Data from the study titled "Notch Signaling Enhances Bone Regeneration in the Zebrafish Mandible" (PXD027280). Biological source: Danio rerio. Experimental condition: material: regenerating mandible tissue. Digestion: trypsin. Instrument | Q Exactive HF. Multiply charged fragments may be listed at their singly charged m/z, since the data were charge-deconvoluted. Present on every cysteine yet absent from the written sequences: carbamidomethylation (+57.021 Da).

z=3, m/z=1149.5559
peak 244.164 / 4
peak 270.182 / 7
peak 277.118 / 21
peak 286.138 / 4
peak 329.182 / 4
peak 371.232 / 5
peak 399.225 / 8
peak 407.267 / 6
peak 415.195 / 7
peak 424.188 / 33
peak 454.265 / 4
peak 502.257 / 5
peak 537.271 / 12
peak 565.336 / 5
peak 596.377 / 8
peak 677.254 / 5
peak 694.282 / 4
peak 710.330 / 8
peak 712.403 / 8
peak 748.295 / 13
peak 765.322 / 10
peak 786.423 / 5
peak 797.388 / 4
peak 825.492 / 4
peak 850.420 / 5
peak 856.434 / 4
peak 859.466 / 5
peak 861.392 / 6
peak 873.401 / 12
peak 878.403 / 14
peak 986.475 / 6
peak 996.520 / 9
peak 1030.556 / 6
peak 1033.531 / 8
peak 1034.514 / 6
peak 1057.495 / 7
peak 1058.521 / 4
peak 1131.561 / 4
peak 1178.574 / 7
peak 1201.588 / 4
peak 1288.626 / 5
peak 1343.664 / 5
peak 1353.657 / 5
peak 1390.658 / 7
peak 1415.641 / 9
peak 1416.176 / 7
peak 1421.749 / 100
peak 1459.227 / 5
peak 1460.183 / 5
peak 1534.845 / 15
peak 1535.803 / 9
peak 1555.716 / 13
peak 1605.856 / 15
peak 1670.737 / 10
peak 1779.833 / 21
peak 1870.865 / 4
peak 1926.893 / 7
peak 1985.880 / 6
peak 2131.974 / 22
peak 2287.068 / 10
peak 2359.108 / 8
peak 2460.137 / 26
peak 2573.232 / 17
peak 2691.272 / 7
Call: LGVEMSGSIITNIFNTVDSDNQDHFFSAFLK [99%]
Theoretical neutral mass: 3445.6500 Da; Precursor error: -1.2 ppm; Share of listed intensity explained: 28%; Cleavages seen: 16 of 30; Protein match: Apolipoprotein Bb, tandem duplicate 1 isoform X1 (apobb.1, A0A8M2B7H0); Residues: 1891-1921; Residues the ladder does not order: L1-V3, M5-S8, N12-I13, F14-N15, T16-V17, S19-D20, N21-D23, S27-A28, F29-K31
Fragment assignments: 407.27: y3+, 565.34: y5+, 712.40: y6+, 859.47: y7+, 996.52: y8+, 1353.66: y11+, 1555.72: y13+, 1670.74: y14+, 1870.87: y16+, 2131.97: y18+, 2359.11: y20+, 2460.14: y21+, 2573.23: y22+, 1343.66: y23++, 270.18: b3+, 399.23: b4+, 1057.50: y18-H2O++, 856.43: b9-H2O+, 371.23: a4+, 286.14: int GVE, 329.18: int ITN